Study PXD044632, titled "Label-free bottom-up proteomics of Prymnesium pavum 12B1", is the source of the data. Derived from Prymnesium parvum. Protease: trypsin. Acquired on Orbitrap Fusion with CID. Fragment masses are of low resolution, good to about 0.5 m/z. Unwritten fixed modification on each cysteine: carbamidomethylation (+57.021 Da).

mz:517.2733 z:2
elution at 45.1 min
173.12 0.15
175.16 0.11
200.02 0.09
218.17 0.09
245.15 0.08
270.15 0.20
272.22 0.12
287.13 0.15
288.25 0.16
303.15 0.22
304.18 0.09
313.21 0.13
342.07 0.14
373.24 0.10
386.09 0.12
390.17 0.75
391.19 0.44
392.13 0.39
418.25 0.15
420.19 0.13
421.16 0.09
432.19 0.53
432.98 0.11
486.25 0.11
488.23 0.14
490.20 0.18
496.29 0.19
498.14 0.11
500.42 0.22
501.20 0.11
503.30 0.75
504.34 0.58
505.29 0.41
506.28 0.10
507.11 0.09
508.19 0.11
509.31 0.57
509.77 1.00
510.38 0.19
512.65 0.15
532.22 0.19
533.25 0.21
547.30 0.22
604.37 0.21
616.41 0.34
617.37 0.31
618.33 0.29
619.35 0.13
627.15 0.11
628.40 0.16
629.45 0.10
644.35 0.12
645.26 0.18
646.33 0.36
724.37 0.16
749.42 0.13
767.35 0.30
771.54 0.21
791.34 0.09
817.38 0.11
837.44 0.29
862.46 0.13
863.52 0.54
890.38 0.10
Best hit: TANMILSQR
Match confidence: 0.99
Elemental formula: C42H76N14O14S
Theoretical neutral mass: 1032.5386 Da
Share of listed intensity explained: 21%
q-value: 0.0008
Observed mass: 1032.532 Da
Stretches of unproven order: T1-A2
Assignments: 175.16 [y1+ +R]; 303.15 [y2+ +Q]; 390.17 [y3+ +S]; 503.30 [y4+ +L]; 616.41 [y5+ +I]; 173.12 [b2+ +TA]; 287.13 [b3+ +N]; 418.25 [b4+ +M]; 644.35 [b6+ +IL]; 270.15 [b3-NH3+]; 508.19 [precursor-H2O++]